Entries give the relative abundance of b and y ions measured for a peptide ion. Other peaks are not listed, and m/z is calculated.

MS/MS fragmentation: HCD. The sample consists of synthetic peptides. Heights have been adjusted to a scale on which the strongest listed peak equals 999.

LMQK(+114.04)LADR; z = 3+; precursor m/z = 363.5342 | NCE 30
[175.119] 470 <y1>
[181.095] 10 <y3++>
[245.132] 110 <b2>
[290.146] 210 <y2>
[358.706] 40 <y5++>
[361.183] 999 <y3>
[373.190] 50 <b3>
[422.735] 10 <y6++>
[474.267] 739 <y4>
[488.256] 30 <y7++>
[615.328] 30 <b4>
[716.405] 180 <y5>
[844.464] 50 <y6>

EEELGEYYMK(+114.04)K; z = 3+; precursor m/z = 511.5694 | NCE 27
[147.113] 160 <y1>
[259.092] 130 <b2>
[260.649] 40 <y3++>
[342.181] 150 <y4++>
[388.135] 100 <b3>
[389.251] 360 <y2>
[423.713] 270 <y5++>
[488.234] 110 <y6++>
[501.219] 40 <b4>
[516.745] 300 <y7++>
[520.291] 969 <y3>
[558.241] 90 <b5>
[573.287] 180 <y8++>
[637.808] 50 <y9++>
[683.354] 999 <y4>
[687.283] 220 <b6>
[846.418] 529 <y5>
[850.346] 110 <b7>
[975.460] 100 <y6>
[1032.482] 190 <y7>

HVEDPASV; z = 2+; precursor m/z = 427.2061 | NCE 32
[118.086] 340 <y1>
[205.118] 480 <y2>
[237.135] 450 <b2>
[289.632] 80 <b5++>
[366.177] 100 <b3>
[368.667] 20 <b7++>
[481.204] 999 <b4>
[578.257] 190 <b5>
[649.294] 240 <b6>
[736.326] 40 <b7>

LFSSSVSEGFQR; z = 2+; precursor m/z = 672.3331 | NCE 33
[175.119] 130 <y1>
[261.160] 500 <b2>
[303.178] 70 <y2>
[348.192] 110 <b3>
[450.246] 40 <y3>
[507.267] 330 <y4>
[636.310] 160 <y5>
[723.342] 739 <y6>
[822.410] 270 <y7>
[909.442] 300 <y8>
[996.474] 300 <y9>
[1083.506] 999 <y10>
[1230.575] 80 <y11>

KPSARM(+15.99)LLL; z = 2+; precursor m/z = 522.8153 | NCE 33
[132.102] 75 <y1>
[226.155] 137 <b2>
[245.186] 62 <y2>
[344.184] 25 <b6++>
[400.726] 112 <b7++>
[457.268] 312 <b8++>
[458.768] 325 <y8++>
[505.305] 37 <y4>
[661.407] 25 <y5>
[732.444] 50 <y6>
[800.445] 37 <b7>
[819.476] 350 <y7>
[913.529] 37 <b8>
[916.528] 999 <y8>

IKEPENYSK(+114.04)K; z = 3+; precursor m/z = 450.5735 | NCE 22
[147.113] 30 <y1>
[238.645] 30 <y3++>
[242.186] 150 <b2>
[299.166] 100 <b5++>
[320.177] 120 <y4++>
[356.187] 120 <b6++>
[371.229] 100 <b3>
[377.198] 90 <y5++>
[389.251] 120 <y2>
[437.719] 120 <b7++>
[441.719] 20 <y6++>
[476.283] 629 <y3>
[481.235] 30 <b8++>
[490.246] 180 <y7++>
[554.767] 130 <y8++>
[597.324] 100 <b5>
[602.304] 20 <b9++>
[618.815] 999 <y9++>
[639.346] 310 <y4>
[711.367] 180 <b6>
[753.389] 170 <y5>
[874.430] 20 <b7>
[979.484] 30 <y7>

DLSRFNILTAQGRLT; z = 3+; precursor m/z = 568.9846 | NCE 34
[120.066] 40 <y1>
[229.118] 110 <b2>
[233.150] 30 <y2>
[287.669] 40 <y5++>
[323.188] 30 <y6++>
[367.185] 130 <b6++>
[373.711] 10 <y7++>
[389.251] 20 <y3>
[423.727] 90 <b7++>
[446.272] 500 <y4>
[472.251] 60 <b4>
[530.793] 60 <b9++>
[543.817] 30 <y10++>
[574.331] 519 <y5>
[619.320] 60 <b5>
[645.368] 509 <y6>
[733.363] 669 <b6>
[736.902] 30 <b13++>
[738.918] 110 <y13++>
[746.416] 999 <y7>
[846.447] 579 <b7>
[859.500] 130 <y8>
[959.531] 100 <b8>
[1060.579] 20 <b9>
[1131.616] 10 <b10>

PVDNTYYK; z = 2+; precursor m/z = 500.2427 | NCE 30
[147.113] 290 <y1>
[197.128] 220 <b2>
[310.176] 260 <y2>
[312.155] 120 <b3>
[426.198] 40 <b4>
[473.239] 130 <y3>
[527.246] 100 <b5>
[574.287] 70 <y4>
[688.330] 180 <y5>
[690.309] 80 <b6>
[803.357] 999 <y6>
[902.425] 679 <y7>

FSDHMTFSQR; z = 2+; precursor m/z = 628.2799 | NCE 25
[175.119] 140 <y1>
[235.108] 50 <b2>
[303.178] 40 <y2>
[350.135] 40 <b3>
[390.210] 170 <y3>
[453.716] 999 <y7++>
[487.194] 390 <b4>
[511.230] 639 <y8++>
[537.278] 280 <y4>
[554.746] 729 <y9++>
[618.234] 470 <b5>
[638.326] 989 <y5>
[719.282] 120 <b6>
[769.366] 869 <y6>
[866.350] 60 <b7>
[906.425] 190 <y7>
[953.382] 40 <b8>
[1021.452] 130 <y8>
[1081.441] 70 <b9>
[1108.484] 40 <y9>

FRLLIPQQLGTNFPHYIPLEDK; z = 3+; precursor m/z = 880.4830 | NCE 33
[147.113] 200 <y1>
[262.140] 240 <y2>
[370.745] 50 <b6++>
[391.182] 70 <y3>
[498.803] 80 <b8++>
[504.266] 50 <y4>
[507.766] 110 <y8++>
[530.345] 140 <b4>
[556.293] 140 <y9++>
[601.319] 719 <y5>
[643.429] 999 <b5>
[714.403] 80 <y6>
[764.935] 60 <b13++>
[868.540] 180 <b7>
[877.467] 140 <y7>
[881.991] 270 <b15++>
[963.523] 180 <b16++>
[996.599] 210 <b8>
[999.010] 60 <y17++>
[1014.525] 90 <y8>
[1020.065] 150 <b17++>
[1109.683] 60 <b9>
[1111.578] 220 <y9>
[1381.795] 120 <b12>
[1528.863] 200 <b13>
[1530.759] 50 <y13>

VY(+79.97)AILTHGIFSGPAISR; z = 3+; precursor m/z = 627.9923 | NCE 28
[175.119] 50 <y1>
[262.151] 60 <y2>
[272.166] 120 <y5++>
[300.677] 10 <y6++>
[343.105] 460 <b2>
[375.235] 40 <y3>
[414.142] 300 <b3>
[439.712] 260 <b7++>
[446.272] 40 <y4>
[468.223] 999 <b8++>
[524.765] 320 <b9++>
[527.227] 180 <b4>
[543.325] 220 <y5>
[571.309] 280 <y11++>
[598.299] 100 <b10++>
[600.346] 370 <y6>
[621.833] 160 <y12++>
[640.311] 50 <b5>
[641.815] 40 <b11++>
[670.326] 30 <b12++>
[678.375] 250 <y13++>
[687.378] 569 <y7>
[734.917] 120 <y14++>
[741.358] 50 <b6>
[770.436] 569 <y15++>
[834.447] 839 <y8>
[878.417] 20 <b7>
[891.951] 470 <y16++>
[935.439] 90 <b8>
[947.531] 180 <y9>
[1004.552] 500 <y10>
[1048.523] 120 <b9>
[1141.611] 60 <y11>
[1195.591] 10 <b10>
[1242.659] 30 <y12>

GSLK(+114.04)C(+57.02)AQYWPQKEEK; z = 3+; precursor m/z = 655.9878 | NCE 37
[145.061] 40 <b2>
[147.113] 100 <y1>
[258.145] 110 <b3>
[276.155] 80 <y2>
[379.706] 100 <y6++>
[405.198] 90 <y3>
[500.283] 50 <b4>
[533.293] 250 <y4>
[661.352] 90 <y5>
[733.840] 50 <y11++>
[758.404] 999 <y6>
[859.409] 60 <b7>
[944.484] 160 <y7>
[1022.472] 40 <b8>
[1107.547] 90 <y8>

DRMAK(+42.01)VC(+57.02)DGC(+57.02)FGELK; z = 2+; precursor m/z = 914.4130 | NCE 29
[147.113] 470 <y1>
[260.197] 999 <y2>
[446.261] 220 <y4>
[593.329] 200 <y5>
[644.318] 210 <b5>
[743.387] 480 <b6>
[784.818] 160 <b13++>
[810.381] 470 <y7>
[856.899] 420 <y14++>
[925.408] 180 <y8>
[1018.444] 829 <b8>
[1184.507] 130 <y10>
[1235.497] 400 <b10>
[1568.629] 649 <b13>
[1681.713] 140 <b14>